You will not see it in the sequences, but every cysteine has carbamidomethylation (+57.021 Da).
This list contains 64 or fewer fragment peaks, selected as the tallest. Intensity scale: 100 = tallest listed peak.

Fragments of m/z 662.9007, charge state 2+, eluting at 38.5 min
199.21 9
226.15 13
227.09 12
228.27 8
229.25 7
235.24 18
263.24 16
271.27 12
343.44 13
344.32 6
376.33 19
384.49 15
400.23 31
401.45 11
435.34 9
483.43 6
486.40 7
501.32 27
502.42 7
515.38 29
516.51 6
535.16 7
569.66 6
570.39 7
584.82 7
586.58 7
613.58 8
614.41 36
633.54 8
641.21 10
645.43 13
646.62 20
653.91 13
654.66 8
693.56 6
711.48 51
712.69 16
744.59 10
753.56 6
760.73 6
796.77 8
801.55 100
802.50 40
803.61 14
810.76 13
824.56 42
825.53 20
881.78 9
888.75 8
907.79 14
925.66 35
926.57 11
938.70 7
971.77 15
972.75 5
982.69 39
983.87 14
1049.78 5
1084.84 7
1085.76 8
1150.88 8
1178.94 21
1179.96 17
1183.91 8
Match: VGTTRVPLTGPVK 0.99
Cleavages seen: 8 of 12; Measured neutral mass: 1323.787 Da; Order not fixed by the main ion series: T3-R5, P11-K13
Peaks accounted for: y3 = 343.44; y4 = 400.23; y5-18 = 483.43; y5 = 501.32; y5 M+1 = 502.42; b5 = 515.38; b5 M+1 = 516.51; y11^2 = 584.82; y12^2 = 613.58; y6 = 614.41; precursor-18^2 = 653.91; y7 = 711.48; b8 = 824.56; b8 M+1 = 825.53; b9 = 925.66; b9 M+1 = 926.57; b10 = 982.69; b10 M+1 = 983.87; y10-18 = 1049.78

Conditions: Digestion was done with trypsin. Expect fragment mass errors of up to 0.5 m/z.